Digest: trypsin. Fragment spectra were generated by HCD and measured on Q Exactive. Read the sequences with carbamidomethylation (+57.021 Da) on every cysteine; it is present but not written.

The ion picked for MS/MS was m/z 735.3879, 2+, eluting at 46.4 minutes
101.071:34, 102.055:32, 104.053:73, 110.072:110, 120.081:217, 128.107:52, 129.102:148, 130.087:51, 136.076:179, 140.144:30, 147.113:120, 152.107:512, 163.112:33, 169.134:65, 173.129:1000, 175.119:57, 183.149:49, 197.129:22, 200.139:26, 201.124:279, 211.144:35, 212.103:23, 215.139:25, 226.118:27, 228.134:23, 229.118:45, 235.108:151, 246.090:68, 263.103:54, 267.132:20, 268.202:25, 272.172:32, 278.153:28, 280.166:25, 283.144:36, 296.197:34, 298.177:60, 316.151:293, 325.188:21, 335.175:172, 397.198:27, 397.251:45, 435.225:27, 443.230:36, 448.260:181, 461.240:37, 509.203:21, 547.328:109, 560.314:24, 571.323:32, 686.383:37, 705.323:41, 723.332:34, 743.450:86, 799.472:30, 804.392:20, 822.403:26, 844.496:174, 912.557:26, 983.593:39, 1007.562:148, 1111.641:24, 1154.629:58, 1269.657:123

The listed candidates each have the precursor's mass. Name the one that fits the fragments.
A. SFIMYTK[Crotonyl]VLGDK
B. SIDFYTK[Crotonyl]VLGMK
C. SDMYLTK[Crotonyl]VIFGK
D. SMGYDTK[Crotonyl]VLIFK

The peptide is SIDFYTK[Crotonyl]VLGMK (B).

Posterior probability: 0.99
Explained peaks:
147.113,y1
278.153,y2
335.175,y3
448.260,y4
547.328,y5
743.450,y6
844.496,y7
1007.562,y8
1154.629,y9
1269.657,y10
201.124,b2
316.151,b3
129.102,y1-H2O
130.087,y1-NH3
173.129,a2
229.118,ID internal
235.108,DF-CO internal
263.103,DF internal
268.202,K[Crotonyl]V-CO internal
280.166,TK[Crotonyl]-H2O internal
296.197,K[Crotonyl]V internal
298.177,TK[Crotonyl] internal
443.230,YTK[Crotonyl]-H2O internal
461.240,YTK[Crotonyl] internal
104.053,M immonium
120.081,F immonium
136.076,Y immonium